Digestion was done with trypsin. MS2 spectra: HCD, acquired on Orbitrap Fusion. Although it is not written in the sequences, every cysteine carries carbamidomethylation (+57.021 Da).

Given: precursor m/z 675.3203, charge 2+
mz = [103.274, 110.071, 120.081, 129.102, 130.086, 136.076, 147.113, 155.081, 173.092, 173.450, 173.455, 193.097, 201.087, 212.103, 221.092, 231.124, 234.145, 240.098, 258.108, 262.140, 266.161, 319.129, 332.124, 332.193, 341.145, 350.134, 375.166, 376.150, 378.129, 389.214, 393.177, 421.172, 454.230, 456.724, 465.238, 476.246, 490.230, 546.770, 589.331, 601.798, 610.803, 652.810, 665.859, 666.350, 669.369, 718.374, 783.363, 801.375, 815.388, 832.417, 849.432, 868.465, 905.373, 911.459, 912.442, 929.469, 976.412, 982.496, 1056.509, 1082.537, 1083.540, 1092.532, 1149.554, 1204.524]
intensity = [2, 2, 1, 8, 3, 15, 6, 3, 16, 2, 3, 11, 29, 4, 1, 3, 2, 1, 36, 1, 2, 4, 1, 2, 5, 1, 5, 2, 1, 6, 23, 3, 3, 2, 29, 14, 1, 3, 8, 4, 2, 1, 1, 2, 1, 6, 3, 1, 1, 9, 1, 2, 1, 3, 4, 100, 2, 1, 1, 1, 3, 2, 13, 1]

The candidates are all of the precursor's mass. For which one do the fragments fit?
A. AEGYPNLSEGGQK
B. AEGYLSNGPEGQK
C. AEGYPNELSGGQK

Choose C, AEGYPNELSGGQK. Count the b and y ions that match: 13 for A, 10 for B and 15 for C.

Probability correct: 99%
Peak assignments: 147.113 = y1; 332.193 = y3; 389.214 = y4; 476.246 = y5; 589.331 = y6; 718.374 = y7; 832.417 = y8; 929.469 = y9; 465.238 = y9^2; 1092.532 = y10; 546.770 = y10^2; 1149.554 = y11; 201.087 = b2; 258.108 = b3; 421.172 = b4; 129.102 = y1-18; 130.086 = y1-17; 815.388 = y8-17; 911.459 = y9-18; 912.442 = y9-17; 456.724 = y9-17^2; 240.098 = b3-18; 173.092 = a2; 393.177 = a4; 193.097 = internal-GY-28; 212.103 = internal-PN; 221.092 = internal-GY; 332.124 = internal-EGY-18; 341.145 = internal-PNE; 350.134 = internal-EGY; 375.166 = internal-YPN; 454.230 = internal-PNEL; 136.076 = imm Y